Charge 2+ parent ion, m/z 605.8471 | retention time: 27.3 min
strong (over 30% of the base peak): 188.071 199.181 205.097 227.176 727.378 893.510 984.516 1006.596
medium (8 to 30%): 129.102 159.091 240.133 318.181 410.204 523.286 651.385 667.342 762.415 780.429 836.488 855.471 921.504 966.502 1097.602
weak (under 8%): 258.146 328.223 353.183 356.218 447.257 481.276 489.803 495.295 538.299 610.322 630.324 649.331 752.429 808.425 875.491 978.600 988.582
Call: IIEKPPSAGLW, 0.99
Modifications: none
Monoisotopic mass: 1209.6758 Da
Mass error: +3.2 ppm
Bonds covered: 8 of 10
Observed mass: 1209.680 Da
Order not shown by the fragments: P6-A8
Peak assignments:
159.091	immonium W
199.181	a2
205.097	y1
227.176	b2
240.133	internal EK-H2O
258.146	internal EK
318.181	y2
328.223	a3
353.183	internal PPSA
356.218	b3
410.204	internal PPSAG
447.257	b9++
523.286	internal PPSAGL
630.324	y6
727.378	y7
836.488	b8
855.471	y8
875.491	b9-H2O
893.510	b9
966.502	y9-H2O
978.600	a10
984.516	y9
988.582	b10-H2O
1006.596	b10
1097.602	y10

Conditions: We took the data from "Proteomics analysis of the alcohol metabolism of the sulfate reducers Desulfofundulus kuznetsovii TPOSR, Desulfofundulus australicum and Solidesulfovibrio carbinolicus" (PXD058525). Conditions of this sample: organism: Desulfofundulus kuznetsovii; strain: TPOSR; material: cells; genotype: wild type; treatment: electron donor: butanol; dose: 5 mM; medium: sulfate basal medium with cobalt and vitamin B12; time: mid-exponential phase; setting: 55 °C. Protein cleavage by trypsin. Which instrument and fragmentation? Orbitrap Exploris 480 and HCD.